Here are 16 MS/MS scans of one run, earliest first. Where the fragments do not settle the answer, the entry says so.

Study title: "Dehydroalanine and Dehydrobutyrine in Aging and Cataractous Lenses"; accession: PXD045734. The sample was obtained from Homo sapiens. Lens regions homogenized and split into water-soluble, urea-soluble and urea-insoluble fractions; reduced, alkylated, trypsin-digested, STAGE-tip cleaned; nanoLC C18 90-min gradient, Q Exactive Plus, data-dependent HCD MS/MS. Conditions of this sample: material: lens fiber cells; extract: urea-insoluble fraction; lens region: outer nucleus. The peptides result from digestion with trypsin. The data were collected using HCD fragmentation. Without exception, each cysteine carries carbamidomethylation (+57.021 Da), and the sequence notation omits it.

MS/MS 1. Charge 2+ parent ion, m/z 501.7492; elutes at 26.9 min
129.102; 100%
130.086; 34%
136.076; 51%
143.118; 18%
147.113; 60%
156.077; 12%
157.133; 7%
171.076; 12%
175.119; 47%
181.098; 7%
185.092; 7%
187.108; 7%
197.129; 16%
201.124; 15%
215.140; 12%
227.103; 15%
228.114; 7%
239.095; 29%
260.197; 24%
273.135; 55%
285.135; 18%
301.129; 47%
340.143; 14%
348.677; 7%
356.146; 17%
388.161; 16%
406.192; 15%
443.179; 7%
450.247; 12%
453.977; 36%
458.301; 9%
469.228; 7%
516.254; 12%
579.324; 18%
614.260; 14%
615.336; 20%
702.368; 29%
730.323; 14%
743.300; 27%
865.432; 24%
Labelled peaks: 129.102 y1-H2O; 130.086 y1-NH3; 147.113 y1; 260.197 y2; 273.135 a2; 301.129 b2; 356.146 internal PEE; 388.161 b3; 443.179 internal SPEE; 469.228 internal PEEL; 614.260 b5; 615.336 y5; 702.368 y6; 743.300 b6
First choice: H[Oxidation]FSPEELK (30%)

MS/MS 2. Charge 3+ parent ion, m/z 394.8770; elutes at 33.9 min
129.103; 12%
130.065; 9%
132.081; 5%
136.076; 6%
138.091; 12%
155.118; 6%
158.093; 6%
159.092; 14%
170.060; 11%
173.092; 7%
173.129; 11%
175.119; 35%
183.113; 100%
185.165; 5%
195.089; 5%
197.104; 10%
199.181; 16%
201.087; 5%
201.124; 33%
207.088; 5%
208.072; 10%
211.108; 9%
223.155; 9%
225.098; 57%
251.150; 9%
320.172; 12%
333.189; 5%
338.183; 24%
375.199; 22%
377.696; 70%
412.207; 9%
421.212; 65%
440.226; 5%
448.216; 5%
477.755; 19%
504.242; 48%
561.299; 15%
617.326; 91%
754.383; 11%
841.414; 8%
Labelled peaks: 158.093 y1-NH3; 173.092 internal Q[Deamidated]A-CO; 175.119 y1; 197.104 internal SH-CO; 201.087 internal Q[Deamidated]A; 201.124 a2; 207.088 internal SH-H2O; 211.108 b2-H2O; 223.155 internal HL-CO; 225.098 internal SH; 251.150 internal HL; 320.172 internal LSH-H2O; 338.183 internal LSH; 375.199 y3; 377.696 y6^2; 412.207 y7-H2O^2; 421.212 y7^2; 477.755 y8^2; 504.242 y4; 617.326 y5; 754.383 y6; 841.414 y7
First choice: EVLSHLQ[Deamidated]AQ[Deamidated]R (99%)

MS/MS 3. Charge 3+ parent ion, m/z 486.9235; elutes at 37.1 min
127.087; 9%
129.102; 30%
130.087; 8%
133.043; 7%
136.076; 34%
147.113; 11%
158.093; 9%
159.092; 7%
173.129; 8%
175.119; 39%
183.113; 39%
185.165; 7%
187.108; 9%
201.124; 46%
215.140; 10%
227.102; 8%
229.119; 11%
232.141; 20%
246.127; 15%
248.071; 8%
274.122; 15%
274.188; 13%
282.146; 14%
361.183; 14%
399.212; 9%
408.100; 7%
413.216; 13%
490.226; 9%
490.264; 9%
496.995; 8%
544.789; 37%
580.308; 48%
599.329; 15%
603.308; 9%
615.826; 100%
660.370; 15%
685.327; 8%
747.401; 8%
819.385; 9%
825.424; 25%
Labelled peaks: 158.093 y1-NH3; 175.119 y1; 201.124 a2; 229.119 b2; 232.141 y2; 282.146 b3-H2O; 361.183 y3; 490.226 y4; 544.789 y9^2; 580.308 y10^2; 603.308 y5; 615.826 y11^2; 819.385 y7
First choice: EVAALRSQ[Deamidated]LEEGR (98%)

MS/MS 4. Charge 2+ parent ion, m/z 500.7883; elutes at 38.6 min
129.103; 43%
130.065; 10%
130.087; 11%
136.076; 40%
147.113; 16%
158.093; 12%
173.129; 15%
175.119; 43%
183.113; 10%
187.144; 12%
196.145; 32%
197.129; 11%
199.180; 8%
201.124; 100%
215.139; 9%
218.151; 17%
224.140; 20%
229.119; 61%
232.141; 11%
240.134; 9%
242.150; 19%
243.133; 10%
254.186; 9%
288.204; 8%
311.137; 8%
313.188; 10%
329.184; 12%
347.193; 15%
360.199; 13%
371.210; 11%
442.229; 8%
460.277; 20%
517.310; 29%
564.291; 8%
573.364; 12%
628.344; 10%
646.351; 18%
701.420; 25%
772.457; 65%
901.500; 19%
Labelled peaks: 129.103 y1-H2O; 130.087 y1-NH3; 147.113 y1; 201.124 a2; 215.139 internal LQ[Deamidated]-CO; 218.151 y2; 229.119 b2; 242.150 internal GAL; 243.133 internal LQ[Deamidated]; 313.188 internal AGAL; 329.184 y3-H2O; 347.193 y3; 460.277 y4; 573.364 y5; 701.420 y7; 772.457 y8; 901.500 y9
First choice: VEAGALLQ[Deamidated]AK (99%)

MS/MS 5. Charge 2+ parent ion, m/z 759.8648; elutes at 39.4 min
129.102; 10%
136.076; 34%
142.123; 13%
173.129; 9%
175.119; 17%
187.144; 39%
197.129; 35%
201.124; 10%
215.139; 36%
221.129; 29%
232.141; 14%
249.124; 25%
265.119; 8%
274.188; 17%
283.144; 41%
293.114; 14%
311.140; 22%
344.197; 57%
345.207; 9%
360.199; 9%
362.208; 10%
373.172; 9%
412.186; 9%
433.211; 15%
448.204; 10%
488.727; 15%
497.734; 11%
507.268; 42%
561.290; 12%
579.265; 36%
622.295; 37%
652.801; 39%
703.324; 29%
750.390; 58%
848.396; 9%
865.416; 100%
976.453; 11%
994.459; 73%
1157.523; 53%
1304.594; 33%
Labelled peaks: 136.076 imm. Y; 175.119 y1; 187.144 a2; 197.129 b2-H2O; 215.139 b2; 221.129 internal TF-CO; 232.141 y2; 249.124 internal TF; 265.119 internal YE-CO; 283.144 internal FY-CO; 293.114 internal YE; 311.140 internal FY; 344.197 b3-H2O; 360.199 y3; 362.208 b3; 373.172 internal EDK; 412.186 internal TFY; 433.211 y7^2; 488.727 y8-H2O^2; 497.734 y8^2; 507.268 y4; 579.265 y9^2; 622.295 y5; 652.801 y10^2; 703.324 y11^2; 750.390 y6; 848.396 y7-NH3; 865.416 y7; 976.453 y8-H2O; 994.459 y8; 1157.523 y9; 1304.594 y10
First choice: ITFYEDKN[Deamidated]FQGR (99%)

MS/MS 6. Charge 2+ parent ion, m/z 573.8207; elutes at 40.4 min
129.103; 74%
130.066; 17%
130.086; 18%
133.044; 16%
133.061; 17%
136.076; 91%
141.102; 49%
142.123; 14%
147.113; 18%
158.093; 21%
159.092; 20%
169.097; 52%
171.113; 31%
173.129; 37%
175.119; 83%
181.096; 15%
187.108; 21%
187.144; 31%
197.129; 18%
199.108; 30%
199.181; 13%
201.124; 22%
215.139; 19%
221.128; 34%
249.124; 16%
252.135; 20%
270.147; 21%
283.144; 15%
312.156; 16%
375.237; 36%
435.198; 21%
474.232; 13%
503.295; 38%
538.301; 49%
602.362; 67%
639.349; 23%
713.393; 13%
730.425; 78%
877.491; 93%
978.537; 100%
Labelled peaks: 141.102 a2; 158.093 y1-NH3; 169.097 b2; 171.113 internal PT-CO; 173.129 internal SI-CO; 175.119 y1; 181.096 internal PT-H2O; 199.108 internal PT; 201.124 internal SI; 221.128 internal TF-CO; 249.124 internal TF; 252.135 b3-H2O; 270.147 b3; 375.237 y3; 503.295 y4; 538.301 y9^2; 602.362 y5; 713.393 y6-NH3; 730.425 y6; 877.491 y7; 978.537 y8
First choice: APTFQVQSIR (99%)

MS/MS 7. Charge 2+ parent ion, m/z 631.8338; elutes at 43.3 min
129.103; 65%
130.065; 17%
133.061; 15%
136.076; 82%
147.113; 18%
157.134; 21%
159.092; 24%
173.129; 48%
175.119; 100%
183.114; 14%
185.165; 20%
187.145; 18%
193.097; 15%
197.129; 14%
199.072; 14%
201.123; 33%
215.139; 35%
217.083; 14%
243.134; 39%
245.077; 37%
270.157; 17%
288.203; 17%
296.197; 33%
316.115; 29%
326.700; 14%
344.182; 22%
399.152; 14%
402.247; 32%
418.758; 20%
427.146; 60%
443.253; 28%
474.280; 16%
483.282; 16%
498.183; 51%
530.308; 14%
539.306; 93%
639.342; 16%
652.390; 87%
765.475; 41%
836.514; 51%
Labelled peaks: 175.119 y1; 288.203 y2; 316.115 b3; 326.700 y5^2; 399.152 a4; 402.247 y3; 418.758 y7^2; 427.146 b4; 474.280 y8^2; 498.183 b5; 539.306 y4; 652.390 y5; 765.475 y6; 836.514 y7
First choice: EADE[Dehydrated]ALLHNLR (55%); alternatively E[Dehydrated]ADEALLHNLR (15%); alternatively EAD[Dehydrated]EALLHNLR (15%)
The site of the modification is ambiguous.

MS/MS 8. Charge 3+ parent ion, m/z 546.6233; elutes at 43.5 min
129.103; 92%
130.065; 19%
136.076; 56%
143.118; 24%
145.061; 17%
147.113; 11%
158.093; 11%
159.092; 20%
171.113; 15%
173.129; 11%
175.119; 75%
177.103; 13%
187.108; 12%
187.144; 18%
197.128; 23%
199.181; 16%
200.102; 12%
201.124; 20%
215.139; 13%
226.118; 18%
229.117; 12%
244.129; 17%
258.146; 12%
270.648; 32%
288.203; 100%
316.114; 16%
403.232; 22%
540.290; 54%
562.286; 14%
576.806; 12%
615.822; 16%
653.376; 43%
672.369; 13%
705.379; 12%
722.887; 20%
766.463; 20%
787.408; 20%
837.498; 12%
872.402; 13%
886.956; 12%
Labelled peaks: 158.093 y1-NH3; 175.119 y1; 201.124 a2; 229.117 b2; 244.129 internal N[Deamidated]K; 258.146 internal KE; 270.648 y4^2; 288.203 y2; 316.114 internal EAD; 403.232 y3; 540.290 y4; 576.806 y10^2; 653.376 y5; 705.379 y12^2; 766.463 y6; 837.498 y7; 872.402 b8
First choice: LN[Deamidated]KEADEALLHN[Deamidated]LR (98%)

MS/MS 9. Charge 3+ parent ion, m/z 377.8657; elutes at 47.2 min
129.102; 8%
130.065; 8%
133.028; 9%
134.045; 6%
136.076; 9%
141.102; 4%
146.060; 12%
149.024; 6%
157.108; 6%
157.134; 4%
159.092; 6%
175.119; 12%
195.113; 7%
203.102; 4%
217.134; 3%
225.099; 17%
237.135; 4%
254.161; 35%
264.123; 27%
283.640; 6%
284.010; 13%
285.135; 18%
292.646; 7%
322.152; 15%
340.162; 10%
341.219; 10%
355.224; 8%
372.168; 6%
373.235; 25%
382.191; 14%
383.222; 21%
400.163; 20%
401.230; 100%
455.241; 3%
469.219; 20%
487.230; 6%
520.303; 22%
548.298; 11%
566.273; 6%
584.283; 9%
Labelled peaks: 203.102 y2; 225.099 internal HS; 237.135 b2-NH3; 254.161 b2; 283.640 y5-H2O^2; 285.135 internal FH; 292.646 y5^2; 322.152 y3-H2O; 340.162 y3; 372.168 internal FHS; 373.235 a3; 383.222 b3-H2O; 401.230 b3; 469.219 y4-H2O; 487.230 y4; 520.303 a4; 548.298 b4; 566.273 y5-H2O; 584.283 y5
First choice: RPFFPFHSP (99%)

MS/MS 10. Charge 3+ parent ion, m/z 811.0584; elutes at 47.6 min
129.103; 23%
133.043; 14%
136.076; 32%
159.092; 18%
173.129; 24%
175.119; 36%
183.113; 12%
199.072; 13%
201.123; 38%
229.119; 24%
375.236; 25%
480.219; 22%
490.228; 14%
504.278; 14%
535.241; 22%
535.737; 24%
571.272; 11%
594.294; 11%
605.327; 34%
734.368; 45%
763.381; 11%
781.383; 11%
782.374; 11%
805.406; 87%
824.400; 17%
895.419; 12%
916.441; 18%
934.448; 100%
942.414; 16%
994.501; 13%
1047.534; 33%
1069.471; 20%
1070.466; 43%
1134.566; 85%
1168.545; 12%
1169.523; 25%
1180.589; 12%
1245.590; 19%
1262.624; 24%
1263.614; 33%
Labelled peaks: 133.043 imm. C(cam); 175.119 y1; 201.123 a2; 229.119 b2; 375.236 y3; 504.278 y4; 535.241 b9^2; 605.327 y5; 734.368 y6; 763.381 b7-H2O; 781.383 b7; 805.406 y7; 916.441 y8-H2O; 934.448 y8; 1047.534 y9; 1069.471 b9; 1070.466 b9 M+1; 1134.566 y10; 1168.545 b10; 1245.590 y11-NH3; 1262.624 y11
First choice: VELHNTSCQVQSLQ[Deamidated]AETESLR as its M+1 isotope (65%); alternatively VELHN[Deamidated]TSCQVQSLQ[Deamidated]AETESLR (20%)
A deamidated peptide is hard to tell from a heavier isotope of the unmodified one.

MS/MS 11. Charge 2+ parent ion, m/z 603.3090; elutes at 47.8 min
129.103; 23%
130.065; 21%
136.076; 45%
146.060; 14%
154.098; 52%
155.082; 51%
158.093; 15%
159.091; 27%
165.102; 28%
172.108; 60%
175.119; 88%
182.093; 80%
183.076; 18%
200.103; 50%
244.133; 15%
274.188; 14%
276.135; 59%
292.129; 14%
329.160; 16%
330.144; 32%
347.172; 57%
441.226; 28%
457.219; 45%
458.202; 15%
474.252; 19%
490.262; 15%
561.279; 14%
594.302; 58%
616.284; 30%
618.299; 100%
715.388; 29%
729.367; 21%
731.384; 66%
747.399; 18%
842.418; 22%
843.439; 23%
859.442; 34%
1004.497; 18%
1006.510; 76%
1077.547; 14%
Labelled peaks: 158.093 y1-NH3; 159.091 imm. W; 172.108 a2; 175.119 y1; 182.093 b2-H2O; 183.076 b2-NH3; 200.103 b2; 276.135 internal FQ; 329.160 b3-H2O; 330.144 b3-NH3; 347.172 b3; 457.219 b4-H2O; 458.202 b4-NH3; 561.279 y4; 594.302 prec-H2O^2; 618.299 y5; 731.384 y6; 842.418 y7-NH3; 859.442 y7; 1006.510 y8; 1077.547 y9
First choice: QAFQIGSPW[Oxidation]R (40%); alternatively QAFQIGSP[Oxidation]WR (35%)
The site of the modification is ambiguous.

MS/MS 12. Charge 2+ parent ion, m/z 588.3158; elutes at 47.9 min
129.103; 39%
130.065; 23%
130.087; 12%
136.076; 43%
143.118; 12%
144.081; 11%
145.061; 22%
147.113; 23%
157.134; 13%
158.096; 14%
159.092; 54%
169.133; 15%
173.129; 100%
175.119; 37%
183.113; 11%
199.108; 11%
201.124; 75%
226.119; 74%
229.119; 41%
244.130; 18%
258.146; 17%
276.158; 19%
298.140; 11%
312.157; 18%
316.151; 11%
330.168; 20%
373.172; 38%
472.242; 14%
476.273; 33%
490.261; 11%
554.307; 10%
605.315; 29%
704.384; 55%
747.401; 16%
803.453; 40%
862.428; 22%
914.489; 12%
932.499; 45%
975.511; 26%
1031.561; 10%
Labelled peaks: 129.103 y1-H2O; 130.087 y1-NH3; 145.061 b1; 147.113 y1; 173.129 internal SI-CO; 183.113 internal SI-H2O; 201.124 internal SI; 226.119 b2-H2O; 229.119 internal VE; 244.130 b2; 258.146 y2-H2O; 276.158 y2; 298.140 internal VES-H2O; 312.157 internal ESI-H2O; 316.151 internal VES; 330.168 internal ESI; 373.172 b3; 472.242 b4; 476.273 y4; 605.315 y5; 704.384 y6; 803.453 y7; 914.489 y8-H2O; 932.499 y8; 1031.561 y9
First choice: [Carbamyl]-TVEVVESIEK (90%)

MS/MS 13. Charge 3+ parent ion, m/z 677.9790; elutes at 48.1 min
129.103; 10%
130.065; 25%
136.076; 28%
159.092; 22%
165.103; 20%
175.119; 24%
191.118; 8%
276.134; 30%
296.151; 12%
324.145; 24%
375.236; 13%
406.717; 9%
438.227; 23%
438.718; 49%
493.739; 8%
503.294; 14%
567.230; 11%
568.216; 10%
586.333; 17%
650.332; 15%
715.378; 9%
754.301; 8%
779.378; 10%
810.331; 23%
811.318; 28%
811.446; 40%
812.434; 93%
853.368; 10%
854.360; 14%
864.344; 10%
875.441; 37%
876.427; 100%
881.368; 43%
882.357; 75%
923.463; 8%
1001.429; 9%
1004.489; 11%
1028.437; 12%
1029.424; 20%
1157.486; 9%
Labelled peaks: 159.092 imm. W; 175.119 y1; 276.134 internal GAF; 296.151 a2; 324.145 b2; 375.236 y3; 438.227 y7^2; 493.739 y8-NH3^2; 503.294 y4; 568.216 b4; 586.333 y5-CH4SO; 650.332 y5; 754.301 b5; 811.318 b6; 811.446 y7-CH4SO; 854.360 a7; 864.344 b7-H2O; 875.441 y7; 882.357 b7; 1001.429 a8; 1029.424 b8; 1157.486 b9
First choice: HWN[Deamidated]EWGAFQPQM[Oxidation]QSLR (85%); alternatively HWNEWGAFQPQ[Deamidated]M[Oxidation]QSLR (5%); alternatively HWNEWGAFQ[Deamidated]PQM[Oxidation]QSLR (5%)
The site of the modification is ambiguous.

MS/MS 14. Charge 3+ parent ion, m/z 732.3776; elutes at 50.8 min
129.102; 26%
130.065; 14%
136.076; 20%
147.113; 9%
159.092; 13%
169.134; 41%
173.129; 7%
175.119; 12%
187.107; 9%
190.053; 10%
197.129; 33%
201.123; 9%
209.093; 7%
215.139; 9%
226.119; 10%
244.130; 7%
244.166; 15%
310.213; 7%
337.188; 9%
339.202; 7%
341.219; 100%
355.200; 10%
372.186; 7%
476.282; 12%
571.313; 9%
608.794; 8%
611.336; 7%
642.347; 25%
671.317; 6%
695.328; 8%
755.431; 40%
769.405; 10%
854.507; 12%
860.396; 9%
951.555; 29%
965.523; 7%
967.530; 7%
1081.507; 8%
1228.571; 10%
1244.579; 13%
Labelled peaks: -
First choice: unknown

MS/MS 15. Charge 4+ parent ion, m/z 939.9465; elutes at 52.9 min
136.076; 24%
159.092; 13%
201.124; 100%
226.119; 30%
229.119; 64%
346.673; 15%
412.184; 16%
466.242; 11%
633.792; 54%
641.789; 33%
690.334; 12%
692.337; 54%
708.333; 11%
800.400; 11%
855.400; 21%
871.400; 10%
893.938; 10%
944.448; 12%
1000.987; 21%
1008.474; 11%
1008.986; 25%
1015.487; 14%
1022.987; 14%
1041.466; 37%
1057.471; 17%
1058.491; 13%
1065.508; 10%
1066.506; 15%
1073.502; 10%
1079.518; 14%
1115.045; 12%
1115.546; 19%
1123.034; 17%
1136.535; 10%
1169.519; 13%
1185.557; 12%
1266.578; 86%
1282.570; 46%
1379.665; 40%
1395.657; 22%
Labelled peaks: -
First choice: no reliable match

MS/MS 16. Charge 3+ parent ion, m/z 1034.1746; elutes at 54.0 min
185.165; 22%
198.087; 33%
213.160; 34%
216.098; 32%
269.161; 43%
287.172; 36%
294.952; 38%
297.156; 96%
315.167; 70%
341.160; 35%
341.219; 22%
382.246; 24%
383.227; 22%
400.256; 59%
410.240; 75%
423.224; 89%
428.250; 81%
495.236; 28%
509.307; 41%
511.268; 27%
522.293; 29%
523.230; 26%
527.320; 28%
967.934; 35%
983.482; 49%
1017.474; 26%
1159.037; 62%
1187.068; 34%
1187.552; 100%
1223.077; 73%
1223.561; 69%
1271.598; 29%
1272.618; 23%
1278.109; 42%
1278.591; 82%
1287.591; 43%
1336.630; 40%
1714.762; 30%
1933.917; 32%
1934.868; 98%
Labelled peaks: 185.165 internal VL-CO; 198.087 b3-H2O; 213.160 internal VL; 216.098 b3; 287.172 a4; 297.156 b4-H2O; 315.167 b4; 341.160 internal GPW; 341.219 internal LVQ; 400.256 a5; 410.240 b5-H2O; 423.224 y3; 428.250 b5; 509.307 b6-H2O; 522.293 y4; 527.320 b6; 967.934 y16^2; 983.482 y8; 1017.474 y17^2; 1159.037 y19^2; 1187.552 y20^2; 1223.077 y21^2; 1271.598 y10; 1278.591 y22-NH3^2; 1336.630 y23^2; 1714.762 y14; 1934.868 y16
First choice: AGSVLVQAGPWVGYEQAN[Deamidated]CKGEQFVFEK as its M+1 isotope (90%)